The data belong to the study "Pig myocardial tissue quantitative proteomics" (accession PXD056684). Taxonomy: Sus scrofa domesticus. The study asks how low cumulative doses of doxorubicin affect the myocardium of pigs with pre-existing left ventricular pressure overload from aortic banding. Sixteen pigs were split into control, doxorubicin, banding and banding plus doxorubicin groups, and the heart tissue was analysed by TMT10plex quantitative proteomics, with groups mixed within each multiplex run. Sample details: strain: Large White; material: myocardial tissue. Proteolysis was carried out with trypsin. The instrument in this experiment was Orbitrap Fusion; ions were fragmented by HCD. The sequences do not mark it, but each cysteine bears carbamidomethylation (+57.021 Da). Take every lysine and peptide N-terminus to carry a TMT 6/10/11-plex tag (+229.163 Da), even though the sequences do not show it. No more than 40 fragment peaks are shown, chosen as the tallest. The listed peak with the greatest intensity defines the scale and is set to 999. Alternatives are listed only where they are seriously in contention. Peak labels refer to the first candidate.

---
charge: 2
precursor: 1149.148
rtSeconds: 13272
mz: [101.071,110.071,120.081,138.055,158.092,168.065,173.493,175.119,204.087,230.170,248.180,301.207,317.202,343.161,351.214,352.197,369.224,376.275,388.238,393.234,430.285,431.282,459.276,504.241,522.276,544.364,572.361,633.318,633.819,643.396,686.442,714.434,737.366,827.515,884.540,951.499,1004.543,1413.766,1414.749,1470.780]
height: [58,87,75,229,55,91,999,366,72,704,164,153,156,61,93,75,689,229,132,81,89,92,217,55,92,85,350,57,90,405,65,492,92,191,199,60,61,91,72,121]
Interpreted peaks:
175.119 y_1
1413.766 y_13
1470.780 y_14
301.207 b_1
388.238 b_2
459.276 b_3
572.361 b_4
643.396 b_5
714.434 b_6
827.515 b_7
884.540 b_8
158.092 y_1-NH3
431.282 a_3
544.364 a_4
686.442 a_6
230.170 intact tag
Possible identities:
  ASALAAIGPPTELLTSEVTAR (0.90)
Modified residues: only the fixed ones
Chemical formula: C98[13C]4H174N25[15N]O33
Share of listed intensity explained: 49%
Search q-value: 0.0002
Precursor neutral mass: 2296.281 Da
Order not shown by the fragments: P9-A20